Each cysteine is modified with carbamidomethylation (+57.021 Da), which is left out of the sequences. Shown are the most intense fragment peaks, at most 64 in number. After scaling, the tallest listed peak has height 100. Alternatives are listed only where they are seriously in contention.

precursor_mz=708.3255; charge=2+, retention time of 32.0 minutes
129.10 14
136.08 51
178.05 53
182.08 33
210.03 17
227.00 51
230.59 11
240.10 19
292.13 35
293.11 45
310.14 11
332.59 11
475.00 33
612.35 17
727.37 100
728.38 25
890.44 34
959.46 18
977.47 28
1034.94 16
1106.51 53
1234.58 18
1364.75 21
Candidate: ARGEVVDYSEQY (99%)
Mods: none
Explained intensity: 62%
Backbone bonds with an ion: 6 of 11
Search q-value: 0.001
Protein's organism: Homo sapiens
Neutral mass: 1414.636 Da
Peptide ends: one end was not made by the enzyme
Fragment ions: b7+ 727.37, b10+ 1106.51, Y immonium 136.08, y2-NH3+ 293.11, y2-H2O+ 292.13, b8+ 890.44, y1+ 182.08, b9+ 977.47, b11+ 1234.58, b9-H2O+ 959.46, b6+ 612.35, y2+ 310.14

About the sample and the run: Organism of origin: Homo sapiens. Digestion of the proteins employed trypsin. Instrument = Orbitrap Exploris 480; fragmentation = HCD.